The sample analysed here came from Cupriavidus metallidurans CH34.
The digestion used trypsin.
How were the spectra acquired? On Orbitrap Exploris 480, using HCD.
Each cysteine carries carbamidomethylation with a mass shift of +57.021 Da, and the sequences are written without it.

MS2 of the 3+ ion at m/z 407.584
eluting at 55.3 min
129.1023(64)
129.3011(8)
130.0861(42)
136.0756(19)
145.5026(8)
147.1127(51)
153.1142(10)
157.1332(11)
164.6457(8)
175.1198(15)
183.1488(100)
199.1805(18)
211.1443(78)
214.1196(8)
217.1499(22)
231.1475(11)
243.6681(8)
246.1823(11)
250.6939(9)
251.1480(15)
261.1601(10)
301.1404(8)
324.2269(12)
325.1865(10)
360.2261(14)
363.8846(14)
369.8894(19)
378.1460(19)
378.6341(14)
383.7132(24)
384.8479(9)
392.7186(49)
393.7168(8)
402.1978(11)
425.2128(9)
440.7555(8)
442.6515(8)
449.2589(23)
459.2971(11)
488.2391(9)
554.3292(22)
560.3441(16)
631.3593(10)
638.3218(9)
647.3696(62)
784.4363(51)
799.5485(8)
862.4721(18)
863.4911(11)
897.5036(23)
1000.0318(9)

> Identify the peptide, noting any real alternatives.
#1 LPIIHSTVNVK (99%)

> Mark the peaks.
y1-H2O (129.1023), y1-NH3 (130.0861), y1 (147.1127), a2 (183.1488), b2 (211.1443), int(VN) (214.1196), y2 (246.1823), int(IH) (251.1480), b3 (324.2269), y3 (360.2261), y10+++ (369.8894), y7-H2O++ (383.7132), y7++ (392.7186), int(STVN) (402.1978), int(HSTV) (425.2128), y8-NH3++ (440.7555), y8++ (449.2589), y4 (459.2971), y10++ (554.3292), y5 (560.3441), y6 (647.3696), y7 (784.4363), y8 (897.5036)